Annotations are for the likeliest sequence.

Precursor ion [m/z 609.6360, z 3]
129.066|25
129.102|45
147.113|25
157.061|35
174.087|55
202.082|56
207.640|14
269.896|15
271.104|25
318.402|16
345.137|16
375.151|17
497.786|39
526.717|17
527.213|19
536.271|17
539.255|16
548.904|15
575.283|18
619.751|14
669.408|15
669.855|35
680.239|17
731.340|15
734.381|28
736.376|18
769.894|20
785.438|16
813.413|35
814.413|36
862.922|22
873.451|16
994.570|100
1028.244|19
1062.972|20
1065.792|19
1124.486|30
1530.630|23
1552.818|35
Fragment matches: 147.113 is y1+ +K; 669.408 is y6+; 994.570 is y9+ +PLD; 497.786 is y9++; 669.855 is y12++ +SEQ; 734.381 is y13++ +E; 769.894 is y14++ +A; 813.413 is y15++ +S; 202.082 is b2+ +NS; 129.102 is y1-H2O+; 271.104 is b3-H2O+; 174.087 is a2+; 375.151 is internal-SSAE
Likeliest peptide: NSSAESEQPLDKTGHVK
How sure: very likely
Chemical formula: C75H123N23O30; Theoretical neutral mass: 1825.8806 Da; Precursor mass error: +3.0 ppm; Explained intensity: 49%; Taxon: Homo sapiens; Observed mass: 1825.886 Da; Peptide ends: one end was not made by the enzyme

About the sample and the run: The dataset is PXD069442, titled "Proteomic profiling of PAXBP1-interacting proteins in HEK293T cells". The sample originates from Homo sapiens. Sample conditions: strain: HEK293T; material: cells; extract: in-gel tryptic digest of gel slices. The peptides result from digestion with trypsin. Note that the data were acquired on Orbitrap Fusion with HCD fragmentation.